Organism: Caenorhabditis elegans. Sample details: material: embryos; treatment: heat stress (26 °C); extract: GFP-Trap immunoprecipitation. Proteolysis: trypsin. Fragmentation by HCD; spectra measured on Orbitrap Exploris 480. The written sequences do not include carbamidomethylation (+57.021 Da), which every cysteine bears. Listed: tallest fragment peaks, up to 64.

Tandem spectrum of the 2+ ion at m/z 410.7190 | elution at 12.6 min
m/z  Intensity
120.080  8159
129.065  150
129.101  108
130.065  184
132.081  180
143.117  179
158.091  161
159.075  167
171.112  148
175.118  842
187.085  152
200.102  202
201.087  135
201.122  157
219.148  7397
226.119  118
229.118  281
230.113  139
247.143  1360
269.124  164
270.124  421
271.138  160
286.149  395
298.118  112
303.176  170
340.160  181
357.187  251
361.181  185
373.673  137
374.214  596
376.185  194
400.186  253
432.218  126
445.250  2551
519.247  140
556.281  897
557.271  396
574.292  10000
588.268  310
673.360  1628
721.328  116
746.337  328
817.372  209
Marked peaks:
574.292: y5
120.080: immonium F
219.148: a2
445.250: y4
673.360: y6
247.143: b2
556.281: y5-H2O
175.118: y1
374.214: y3
286.149: y2-NH3
229.118: internal-VE
357.187: y3-NH3
200.102: internal-AQ
376.185: b3
303.176: y2
158.091: y1-NH3
271.138: internal-AAQ
201.122: internal-VE-CO
201.087: internal-EA
Call: FVEAAQR
Assignment confidence: 99%
Modifications: none
Chemical formula: C36H57N11O11
Theoretical neutral mass: 819.4239 Da
Precursor error: -0.6 ppm
Matched intensity: 89%
Bonds covered: 6 of 6
Protein match: COP9 signalosome complex subunit 4 (csn-4, Q9N359)
Location: 214-220
Species: Caenorhabditis elegans